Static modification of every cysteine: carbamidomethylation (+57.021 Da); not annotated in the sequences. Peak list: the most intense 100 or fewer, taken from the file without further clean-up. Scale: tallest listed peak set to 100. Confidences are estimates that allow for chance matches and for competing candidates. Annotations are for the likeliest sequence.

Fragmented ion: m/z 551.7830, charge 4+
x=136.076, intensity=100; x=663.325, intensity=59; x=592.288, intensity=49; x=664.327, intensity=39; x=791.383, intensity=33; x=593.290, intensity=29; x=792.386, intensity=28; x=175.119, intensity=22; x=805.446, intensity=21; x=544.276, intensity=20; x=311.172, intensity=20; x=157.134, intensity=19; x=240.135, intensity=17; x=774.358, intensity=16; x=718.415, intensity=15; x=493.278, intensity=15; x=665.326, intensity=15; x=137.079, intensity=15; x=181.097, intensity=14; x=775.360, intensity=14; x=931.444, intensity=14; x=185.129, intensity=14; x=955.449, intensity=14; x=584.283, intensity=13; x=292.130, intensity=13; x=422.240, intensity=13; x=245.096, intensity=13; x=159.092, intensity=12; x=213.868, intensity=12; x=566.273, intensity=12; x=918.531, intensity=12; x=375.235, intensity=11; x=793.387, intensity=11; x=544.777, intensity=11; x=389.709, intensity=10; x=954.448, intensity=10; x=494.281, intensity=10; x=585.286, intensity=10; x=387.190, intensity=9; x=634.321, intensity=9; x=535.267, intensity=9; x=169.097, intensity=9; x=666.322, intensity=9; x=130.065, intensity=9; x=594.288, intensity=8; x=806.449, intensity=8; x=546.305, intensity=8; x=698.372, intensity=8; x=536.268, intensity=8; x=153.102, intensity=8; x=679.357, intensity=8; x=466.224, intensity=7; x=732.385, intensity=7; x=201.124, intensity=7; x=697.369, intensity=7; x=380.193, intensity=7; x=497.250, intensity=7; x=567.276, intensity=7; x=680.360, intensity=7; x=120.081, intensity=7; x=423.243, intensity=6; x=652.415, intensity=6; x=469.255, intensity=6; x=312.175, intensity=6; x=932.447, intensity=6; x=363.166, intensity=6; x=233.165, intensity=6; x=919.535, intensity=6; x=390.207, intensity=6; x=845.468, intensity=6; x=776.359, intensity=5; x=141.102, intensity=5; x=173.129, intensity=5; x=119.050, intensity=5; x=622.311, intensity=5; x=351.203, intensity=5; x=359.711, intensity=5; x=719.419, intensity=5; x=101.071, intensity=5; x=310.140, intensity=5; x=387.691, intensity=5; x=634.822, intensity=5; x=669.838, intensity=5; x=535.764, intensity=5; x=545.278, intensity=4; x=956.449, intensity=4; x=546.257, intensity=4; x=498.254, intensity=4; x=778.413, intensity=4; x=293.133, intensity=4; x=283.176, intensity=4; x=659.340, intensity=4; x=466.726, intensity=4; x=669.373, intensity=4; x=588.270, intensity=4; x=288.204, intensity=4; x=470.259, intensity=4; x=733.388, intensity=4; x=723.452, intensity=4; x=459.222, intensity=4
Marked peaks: 120.081 is immonium F; 136.076 is immonium Y; 137.079 is immonium Y isotope; 159.092 is immonium W; 175.119 is y(1); 233.165 is a(2); 310.140 is int. PPD; 389.709 is y(5) 2+; 535.267 is y(8)-H2O 2+; 535.764 is y(8)-H2O 2+ isotope; 544.276 is y(8) 2+; 544.777 is y(8) 2+ isotope; 545.278 is y(8) 2+ 2nd isotope; 778.413 is y(5)
Likeliest peptide: LFEWLIAPM[+15.9949]PPDHFYRR
Match confidence: 90%
Formula: C106H150N26O24S
Calculated monoisotopic mass: 2203.1037 Da
Cleavages seen: 3 of 16
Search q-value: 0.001
Source protein: Ribosomal oxygenase 1 (RIOX1, Q9H6W3)
Position in protein: 205-221
Species: Homo sapiens
Neutral mass: 2203.103 Da

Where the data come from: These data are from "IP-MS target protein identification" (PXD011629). Sample conditions: material: SDS-PAGE gel band of immunoprecipitate; treatment: immunoprecipitation with monoclonal antibody; extract: antibody pull-down, in-gel digest. The enzyme used for digestion was trypsin. For these spectra the fragmentation method was HCD.